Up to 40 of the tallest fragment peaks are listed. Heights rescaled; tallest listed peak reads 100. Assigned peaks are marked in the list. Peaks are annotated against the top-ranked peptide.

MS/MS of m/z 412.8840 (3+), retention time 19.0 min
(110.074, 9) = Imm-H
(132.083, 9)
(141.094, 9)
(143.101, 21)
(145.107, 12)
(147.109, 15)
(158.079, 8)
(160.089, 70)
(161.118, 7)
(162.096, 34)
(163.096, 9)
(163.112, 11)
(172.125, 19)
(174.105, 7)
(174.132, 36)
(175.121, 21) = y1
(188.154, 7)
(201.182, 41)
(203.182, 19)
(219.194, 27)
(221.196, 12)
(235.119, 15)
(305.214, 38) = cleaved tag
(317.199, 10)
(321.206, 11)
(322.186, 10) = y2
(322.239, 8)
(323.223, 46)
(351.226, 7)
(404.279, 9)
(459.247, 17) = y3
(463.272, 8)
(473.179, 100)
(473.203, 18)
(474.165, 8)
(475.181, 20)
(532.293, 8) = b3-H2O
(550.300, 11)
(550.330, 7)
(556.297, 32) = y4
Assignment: (+304.21)-TGSMPHFR [90%]
Cleavages seen: 4 of 7 | Protein match: Chondroitin sulfate proteoglycan 4 (Cspg4, Q8VHY0) | Species: Mus musculus | Precursor neutral mass: 1235.630 Da | Residues the ladder does not order: T1-M4

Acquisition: The analysed material came from Mus musculus. An isogenic pair of normal and Ras-transformed NIH-3T3 mouse fibroblasts was used to test how three chemically different Hsp90 inhibitors (geldanamycin, PU-H71, pochoxime A) change the proteome, and whether transformed cells are more sensitive. Cells were treated at IC25 doses or with DMSO for 24 h, and the eight conditions were multiplexed with iTRAQ 8-plex in three biological experiments, each fractionated before LC-MS/MS. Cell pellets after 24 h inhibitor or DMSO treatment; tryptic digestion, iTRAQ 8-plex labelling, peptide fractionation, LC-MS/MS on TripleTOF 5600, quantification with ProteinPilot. The proteins had been digested by trypsin. MS/MS acquired on TripleTOF 5600.